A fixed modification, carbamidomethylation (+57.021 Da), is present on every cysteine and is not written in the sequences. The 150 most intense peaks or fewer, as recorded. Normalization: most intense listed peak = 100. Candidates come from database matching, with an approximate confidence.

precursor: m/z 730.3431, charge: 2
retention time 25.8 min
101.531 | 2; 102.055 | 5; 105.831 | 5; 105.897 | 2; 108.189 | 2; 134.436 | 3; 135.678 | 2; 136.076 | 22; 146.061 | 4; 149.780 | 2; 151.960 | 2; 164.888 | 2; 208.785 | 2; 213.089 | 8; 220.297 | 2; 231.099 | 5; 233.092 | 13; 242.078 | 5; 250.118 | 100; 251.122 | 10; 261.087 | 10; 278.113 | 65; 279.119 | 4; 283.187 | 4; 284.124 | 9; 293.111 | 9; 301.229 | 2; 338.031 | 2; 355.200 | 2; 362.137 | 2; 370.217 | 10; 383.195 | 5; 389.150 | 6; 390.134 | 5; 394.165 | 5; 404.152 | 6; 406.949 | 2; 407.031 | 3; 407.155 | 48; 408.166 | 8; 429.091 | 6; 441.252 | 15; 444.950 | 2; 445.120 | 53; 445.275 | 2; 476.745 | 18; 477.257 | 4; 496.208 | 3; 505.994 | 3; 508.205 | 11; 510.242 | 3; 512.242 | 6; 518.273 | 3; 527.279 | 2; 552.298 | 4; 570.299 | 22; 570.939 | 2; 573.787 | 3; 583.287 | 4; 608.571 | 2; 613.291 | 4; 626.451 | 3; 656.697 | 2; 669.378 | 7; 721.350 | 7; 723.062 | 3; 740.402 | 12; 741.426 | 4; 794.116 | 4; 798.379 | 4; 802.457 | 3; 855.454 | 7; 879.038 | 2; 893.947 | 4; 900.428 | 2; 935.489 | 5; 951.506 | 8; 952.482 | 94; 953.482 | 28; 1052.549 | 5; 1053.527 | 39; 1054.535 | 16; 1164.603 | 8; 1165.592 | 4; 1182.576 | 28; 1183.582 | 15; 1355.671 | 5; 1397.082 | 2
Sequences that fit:
* NYETPDAVEASQK[+8.0142] 99%
PTMs: a heavy SILAC label on K13
Precursor mass error: -0.1 ppm
Source protein: Nus factor SuhB (suhB, P0ADG6)
Protein positions: 22-34
Protein's organism: Escherichia coli
Order not fixed by the main ion series: N1-Y2, P5-D6, A7-V8, Q12-K13
Fragment ions:
m/z 283.187: y2
m/z 370.217: y3
m/z 441.252: y4
m/z 570.299: y5
m/z 740.402: y7
m/z 952.482: y9
m/z 476.745: y9^2+
m/z 1053.527: y10
m/z 1182.576: y11
m/z 278.113: b2
m/z 407.155: b3
m/z 508.205: b4
m/z 583.287: y11-NH3^2+
m/z 261.087: b2-NH3
m/z 389.150: b3-H2O
m/z 390.134: b3-NH3
m/z 250.118: a2
m/z 721.350: parent-H2O^2+
m/z 213.089: internal PD
m/z 231.099: internal ET
m/z 284.124: internal PDA
m/z 293.111: internal YE
m/z 383.195: internal PDAV
m/z 102.055: imm(E)
m/z 136.076: imm(Y)
m/z 251.122: a2 isotope
m/z 279.119: b2 isotope
m/z 953.482: y9 isotope
m/z 1054.535: y10 isotope
m/z 1183.582: y11 isotope

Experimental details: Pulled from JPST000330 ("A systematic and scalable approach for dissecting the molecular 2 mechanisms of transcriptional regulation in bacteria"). Sample organism: Escherichia coli. Proteins were subjected to digestion with trypsin. The peptide ions were fragmented by HCD; the mass spectrometer was LTQ Orbitrap Elite.